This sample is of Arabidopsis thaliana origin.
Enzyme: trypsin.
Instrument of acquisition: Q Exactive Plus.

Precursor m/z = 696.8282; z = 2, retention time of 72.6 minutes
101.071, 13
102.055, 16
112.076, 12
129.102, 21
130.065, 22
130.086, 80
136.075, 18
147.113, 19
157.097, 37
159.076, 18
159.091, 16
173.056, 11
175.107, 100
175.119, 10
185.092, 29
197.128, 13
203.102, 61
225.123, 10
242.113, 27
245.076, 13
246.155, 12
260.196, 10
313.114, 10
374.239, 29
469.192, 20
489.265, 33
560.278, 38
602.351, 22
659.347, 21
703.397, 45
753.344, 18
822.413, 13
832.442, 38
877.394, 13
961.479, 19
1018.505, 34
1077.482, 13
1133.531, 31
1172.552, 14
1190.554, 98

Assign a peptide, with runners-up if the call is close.
1) TTGN(+0.98)GEETLDNLK (almost certain)

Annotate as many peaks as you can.
102.055 imm E; 129.102 y1-18; 130.086 y1-17; 147.113 y1; 159.076 int. TG; 173.056 int. GN(+0.98); 175.107 a2; 185.092 b2-18; 203.102 b2; 242.113 b3-18; 260.196 y2; 374.239 y3; 489.265 y4; 602.351 y5; 703.397 y6; 832.442 y7; 961.479 y8; 1018.505 y9; 1133.531 y10; 1172.552 y11-18; 1190.554 y11

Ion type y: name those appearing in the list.
y1, y2, y3, y4, y5, y6, y7, y8, y9, y10 and y11.

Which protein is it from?
Protein ESSENTIAL FOR POTEXVIRUS ACCUMULATION 1 (EXA1, Q9FMM3), residues 71 to 83 (not unique: other genes encoding it, 4).